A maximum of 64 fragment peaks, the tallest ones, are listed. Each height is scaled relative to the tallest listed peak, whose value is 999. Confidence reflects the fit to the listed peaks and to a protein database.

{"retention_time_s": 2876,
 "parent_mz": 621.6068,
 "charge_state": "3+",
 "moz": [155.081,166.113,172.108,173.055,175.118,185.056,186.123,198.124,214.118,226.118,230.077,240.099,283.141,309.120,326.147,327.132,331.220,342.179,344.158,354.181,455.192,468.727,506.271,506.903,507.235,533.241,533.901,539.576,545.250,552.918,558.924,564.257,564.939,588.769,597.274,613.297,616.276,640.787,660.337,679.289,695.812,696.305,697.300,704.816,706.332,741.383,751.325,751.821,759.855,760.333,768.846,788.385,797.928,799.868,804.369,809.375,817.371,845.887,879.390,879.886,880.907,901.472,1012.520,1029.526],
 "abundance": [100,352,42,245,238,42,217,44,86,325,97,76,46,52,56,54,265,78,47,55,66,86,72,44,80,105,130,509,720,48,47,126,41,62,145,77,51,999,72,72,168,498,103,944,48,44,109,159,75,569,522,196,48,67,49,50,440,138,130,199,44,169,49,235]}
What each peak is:
155.08 → int GP
166.11 → y2++
173.06 → b2+
175.12 → y1+
198.12 → int PQ-CO
226.12 → int PQ
230.08 → b3+
283.14 → int GPQ
309.12 → b4-H2O+
326.15 → int QQS-H2O
327.13 → b4+
331.22 → y2+
344.16 → int QQS
455.19 → b5+
468.73 → y7++
533.24 → y8++
545.25 → y13+++
564.26 → y14+++
597.27 → y9++
640.79 → y10++
695.81 → y11-H2O++
696.31 → y11-NH3++
704.82 → y11++
760.33 → y12-NH3++
768.85 → y12++
817.37 → y13++
845.89 → y14++
Best match: DGGPQQSQEMMEVDRR 99%
Modified residues: none
Monoisotopic mass: 1861.8047 Da
Mass error: -3.3 ppm
Matched intensity: 67%
From protein: Protein phosphatase 1 regulatory subunit 7 (Ppp1r7, A0A8C2LDW2)
Protein's organism: Cricetulus griseus
Residues whose order the peaks leave open: D1-G2, M10-D14

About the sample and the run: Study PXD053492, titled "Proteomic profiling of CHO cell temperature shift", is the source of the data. The sample derives from Cricetulus griseus. The study asks how lowering culture temperature changes the proteome of a monoclonal antibody-producing CHO-K1 cell line. Shake-flask cultures were grown at 37 °C, and after 48 h some flasks were shifted to 31 °C while the others stayed at 37 °C. Cells were sampled for label-free LC-MS/MS proteomics. Sample details: strain: CHO-K1 (monoclonal antibody producing); material: cells; medium: SFM-II; treatment: 37 °C (no shift). Proteins were cut into peptides with trypsin. Peptides were fragmented with HCD and the spectra were recorded on Orbitrap Eclipse.